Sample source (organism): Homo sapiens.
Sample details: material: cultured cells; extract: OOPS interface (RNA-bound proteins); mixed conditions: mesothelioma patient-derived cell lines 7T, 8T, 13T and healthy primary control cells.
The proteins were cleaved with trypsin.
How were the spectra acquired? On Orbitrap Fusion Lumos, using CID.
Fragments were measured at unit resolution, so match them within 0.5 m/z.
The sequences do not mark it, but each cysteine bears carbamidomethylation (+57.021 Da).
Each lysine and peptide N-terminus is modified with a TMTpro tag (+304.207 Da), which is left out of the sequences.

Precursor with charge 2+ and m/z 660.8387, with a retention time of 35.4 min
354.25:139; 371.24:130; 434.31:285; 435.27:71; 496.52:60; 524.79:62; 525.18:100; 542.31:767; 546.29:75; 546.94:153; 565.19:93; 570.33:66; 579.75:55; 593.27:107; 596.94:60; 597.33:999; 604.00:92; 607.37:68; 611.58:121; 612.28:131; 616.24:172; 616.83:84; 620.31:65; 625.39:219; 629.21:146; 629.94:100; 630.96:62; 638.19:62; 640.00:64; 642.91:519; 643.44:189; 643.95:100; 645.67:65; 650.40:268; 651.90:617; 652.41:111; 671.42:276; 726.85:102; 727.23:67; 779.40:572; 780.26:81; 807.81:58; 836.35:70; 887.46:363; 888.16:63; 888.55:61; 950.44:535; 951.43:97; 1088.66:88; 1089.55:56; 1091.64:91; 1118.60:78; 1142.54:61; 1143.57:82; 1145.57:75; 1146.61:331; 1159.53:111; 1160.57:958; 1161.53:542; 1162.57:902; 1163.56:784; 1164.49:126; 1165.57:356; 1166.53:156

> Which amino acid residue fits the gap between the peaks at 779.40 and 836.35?
The gap comes to 56.95. The residue that fits is glycine (G), residue mass 57.02.

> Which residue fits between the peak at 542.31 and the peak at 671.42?
The two peaks differ by 129.11; this matches glutamate (E), residue mass 129.04.

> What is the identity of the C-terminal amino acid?
Arginine (R)

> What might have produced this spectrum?
1. ESEEGNPVR: 99%

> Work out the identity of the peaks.
354.25,y3-NH3
371.24,y3
434.31,b1
435.27,b1+i
542.31,y5
650.40,b3
651.90,precursor-H2O^2
671.42,y6
779.40,b4
780.26,b4+i
836.35,b5
887.46,y8
950.44,b6
951.43,b6+i
1118.60,a8
1146.61,b8

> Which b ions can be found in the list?
b1, b3, b4, b5, b6 and b8.